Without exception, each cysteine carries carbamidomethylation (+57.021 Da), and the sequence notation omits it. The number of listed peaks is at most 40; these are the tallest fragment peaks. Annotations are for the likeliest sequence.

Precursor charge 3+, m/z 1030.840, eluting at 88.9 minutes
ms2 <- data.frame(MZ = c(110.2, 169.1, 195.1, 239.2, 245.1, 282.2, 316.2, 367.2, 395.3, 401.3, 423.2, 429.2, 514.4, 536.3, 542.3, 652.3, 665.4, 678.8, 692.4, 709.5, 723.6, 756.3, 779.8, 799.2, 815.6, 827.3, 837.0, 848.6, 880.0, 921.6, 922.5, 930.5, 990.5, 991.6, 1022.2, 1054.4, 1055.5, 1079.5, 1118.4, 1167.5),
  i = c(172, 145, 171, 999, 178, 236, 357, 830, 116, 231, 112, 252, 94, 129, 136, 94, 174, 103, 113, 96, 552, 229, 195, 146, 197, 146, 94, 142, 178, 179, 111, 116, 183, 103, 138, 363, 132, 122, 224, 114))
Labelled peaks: y3 +M[+15.9949]TR (423.2), y4 +L (536.3), y6 +GY (756.3), y7 +A (827.3), y10 +GSM[+15.9949] (1118.4), b2 +TH (239.2), b3 +Q (367.2), b13(2+) (652.3), b15(2+) +AA (723.6), b16(2+) +L (779.8), b17(2+) +A (815.6), b18(2+) +E (880.0), b19(2+) +T (930.5), b19-18(2+) (921.6)
Possible peptides: {"THQPFGLLHGGASAALAETLGSM[+15.9949]AGYLM[+15.9949]TR": "fairly high, 90%"}
Chemical formula: C134H212N38O42S2 | Theoretical neutral mass: 3089.5063 Da | Intensity explained: 50% | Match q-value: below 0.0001 | Order not shown by the fragments: T1-H2, P4-S13, G21-M23, G25-Y26, M28-R30

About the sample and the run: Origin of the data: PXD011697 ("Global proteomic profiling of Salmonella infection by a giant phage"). Sample details: organism: Salmonella enterica serovar Typhimurium; material: cells; medium: M9CA medium with glucose. For digestion, trypsin was used. Which instrument? Orbitrap Fusion Lumos. Fragments were measured at unit resolution, so match them within 0.5 m/z.